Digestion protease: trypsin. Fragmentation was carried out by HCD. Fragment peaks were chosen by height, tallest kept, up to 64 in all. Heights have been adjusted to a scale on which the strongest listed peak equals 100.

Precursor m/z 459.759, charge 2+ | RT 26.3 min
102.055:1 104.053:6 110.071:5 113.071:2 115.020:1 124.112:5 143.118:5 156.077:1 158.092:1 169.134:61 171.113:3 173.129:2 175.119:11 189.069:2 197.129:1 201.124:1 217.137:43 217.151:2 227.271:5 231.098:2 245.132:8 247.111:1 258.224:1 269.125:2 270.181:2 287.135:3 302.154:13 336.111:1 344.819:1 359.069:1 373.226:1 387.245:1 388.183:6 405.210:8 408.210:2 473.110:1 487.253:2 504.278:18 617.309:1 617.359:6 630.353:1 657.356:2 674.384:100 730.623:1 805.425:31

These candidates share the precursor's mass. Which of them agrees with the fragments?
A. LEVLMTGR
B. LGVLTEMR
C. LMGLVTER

Result: C, LMGLVTER.

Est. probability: 0.99
What each peak is:
175.119 y1+
405.210 y3+
504.278 y4+
617.359 y5+
674.384 y6+
805.425 y7+
245.132 b2+
302.154 b3+
158.092 y1-NH3+
287.135 y2-NH3+
388.183 y3-NH3+
487.253 y4-NH3+
657.356 y6-NH3+
217.137 a2+
143.118 int. GL-CO
171.113 int. GL
173.129 int. VT-CO
189.069 int. MG
201.124 int. VT
231.098 int. TE
270.181 int. GLV
102.055 imm(E)
104.053 imm(M)